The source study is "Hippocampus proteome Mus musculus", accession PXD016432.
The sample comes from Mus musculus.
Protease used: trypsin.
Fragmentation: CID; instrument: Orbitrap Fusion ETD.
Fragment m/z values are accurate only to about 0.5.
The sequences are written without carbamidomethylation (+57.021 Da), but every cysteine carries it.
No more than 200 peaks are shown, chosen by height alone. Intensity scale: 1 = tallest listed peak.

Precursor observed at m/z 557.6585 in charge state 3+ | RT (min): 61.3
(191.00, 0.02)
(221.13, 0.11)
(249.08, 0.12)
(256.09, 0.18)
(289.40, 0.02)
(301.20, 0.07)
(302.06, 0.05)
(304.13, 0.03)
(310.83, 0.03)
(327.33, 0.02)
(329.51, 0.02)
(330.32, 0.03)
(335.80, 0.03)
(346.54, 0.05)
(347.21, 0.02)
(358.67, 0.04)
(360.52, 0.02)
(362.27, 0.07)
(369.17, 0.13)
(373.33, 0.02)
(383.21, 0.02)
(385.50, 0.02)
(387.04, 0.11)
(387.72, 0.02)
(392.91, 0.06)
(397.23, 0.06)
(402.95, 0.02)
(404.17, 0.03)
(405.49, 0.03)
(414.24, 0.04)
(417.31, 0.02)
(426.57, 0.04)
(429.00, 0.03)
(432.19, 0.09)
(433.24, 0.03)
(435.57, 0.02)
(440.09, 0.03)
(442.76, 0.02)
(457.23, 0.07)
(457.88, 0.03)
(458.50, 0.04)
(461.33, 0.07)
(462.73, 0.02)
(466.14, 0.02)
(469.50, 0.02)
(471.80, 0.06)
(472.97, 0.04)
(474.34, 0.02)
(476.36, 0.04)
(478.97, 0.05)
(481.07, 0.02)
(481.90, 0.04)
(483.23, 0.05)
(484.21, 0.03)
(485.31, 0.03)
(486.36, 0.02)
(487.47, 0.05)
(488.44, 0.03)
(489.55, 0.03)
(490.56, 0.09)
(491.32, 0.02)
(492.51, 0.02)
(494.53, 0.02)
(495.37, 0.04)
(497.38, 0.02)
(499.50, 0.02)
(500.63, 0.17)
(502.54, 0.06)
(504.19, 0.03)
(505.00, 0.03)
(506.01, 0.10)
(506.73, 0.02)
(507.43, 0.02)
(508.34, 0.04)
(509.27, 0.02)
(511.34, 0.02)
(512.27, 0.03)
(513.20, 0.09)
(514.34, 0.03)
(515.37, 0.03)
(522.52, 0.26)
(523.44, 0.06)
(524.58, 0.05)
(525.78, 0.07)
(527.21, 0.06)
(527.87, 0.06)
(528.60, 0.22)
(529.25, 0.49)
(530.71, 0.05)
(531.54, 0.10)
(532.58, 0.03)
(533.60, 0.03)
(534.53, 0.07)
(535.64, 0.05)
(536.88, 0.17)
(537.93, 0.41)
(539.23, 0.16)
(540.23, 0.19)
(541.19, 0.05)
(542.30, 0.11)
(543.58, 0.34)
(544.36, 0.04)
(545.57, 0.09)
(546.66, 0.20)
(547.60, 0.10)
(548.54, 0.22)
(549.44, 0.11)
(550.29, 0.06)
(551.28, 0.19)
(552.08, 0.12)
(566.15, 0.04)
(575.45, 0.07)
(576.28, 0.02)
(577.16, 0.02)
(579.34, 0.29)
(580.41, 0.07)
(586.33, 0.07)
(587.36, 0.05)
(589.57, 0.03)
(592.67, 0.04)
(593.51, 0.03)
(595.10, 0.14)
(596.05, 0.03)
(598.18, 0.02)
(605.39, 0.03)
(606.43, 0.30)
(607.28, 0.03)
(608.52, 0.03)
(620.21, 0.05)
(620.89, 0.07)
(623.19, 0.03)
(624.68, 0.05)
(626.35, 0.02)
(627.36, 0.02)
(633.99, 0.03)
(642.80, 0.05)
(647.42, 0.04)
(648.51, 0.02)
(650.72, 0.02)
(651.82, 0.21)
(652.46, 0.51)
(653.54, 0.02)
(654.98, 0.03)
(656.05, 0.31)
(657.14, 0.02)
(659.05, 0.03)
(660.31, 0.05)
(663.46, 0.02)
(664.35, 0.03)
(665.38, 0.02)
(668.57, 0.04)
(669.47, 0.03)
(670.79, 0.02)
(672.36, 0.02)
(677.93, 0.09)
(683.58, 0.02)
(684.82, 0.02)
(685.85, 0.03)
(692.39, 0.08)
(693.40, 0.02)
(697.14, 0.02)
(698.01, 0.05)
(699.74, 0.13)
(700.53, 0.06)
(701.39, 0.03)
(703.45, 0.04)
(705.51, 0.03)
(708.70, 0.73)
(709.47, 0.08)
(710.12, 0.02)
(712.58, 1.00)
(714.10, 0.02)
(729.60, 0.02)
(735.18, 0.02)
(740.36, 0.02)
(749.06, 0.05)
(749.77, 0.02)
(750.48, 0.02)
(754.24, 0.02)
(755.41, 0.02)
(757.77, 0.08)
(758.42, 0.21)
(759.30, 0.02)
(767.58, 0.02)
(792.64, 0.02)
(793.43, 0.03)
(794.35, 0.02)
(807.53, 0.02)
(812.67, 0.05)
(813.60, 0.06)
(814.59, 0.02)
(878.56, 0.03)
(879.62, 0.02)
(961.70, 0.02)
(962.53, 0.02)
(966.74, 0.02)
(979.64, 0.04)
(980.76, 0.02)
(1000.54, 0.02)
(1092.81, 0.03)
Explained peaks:
y12++: 708.70
b10-H2O++: 537.93
y4+: 579.34
y11++: 651.82
y13++: 758.42
b10++: 546.66
b5+: 540.23
b2+: 256.09
y10++: 595.10
b3+: 369.17
b9++: 490.56
y3+: 432.19
y5+: 692.39
y4+ iso1: 580.41
b4+: 483.23
b5+ iso1: 541.19
y2+: 304.13
y6+: 793.43
b8+: 878.56
y3+ iso1: 433.24
y5+ iso1: 693.40
b8+ iso1: 879.62
y6+ iso1: 794.35
Peptide: (+43.01)-LVINGKPITIFQER
Est. probability: 85%
Lower-ranked matches: another sequence or form (15%)
Calculated mass: 1669.9515 Da | Precursor error: +1.3 ppm | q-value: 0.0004 | Measured neutral mass: 1669.954 Da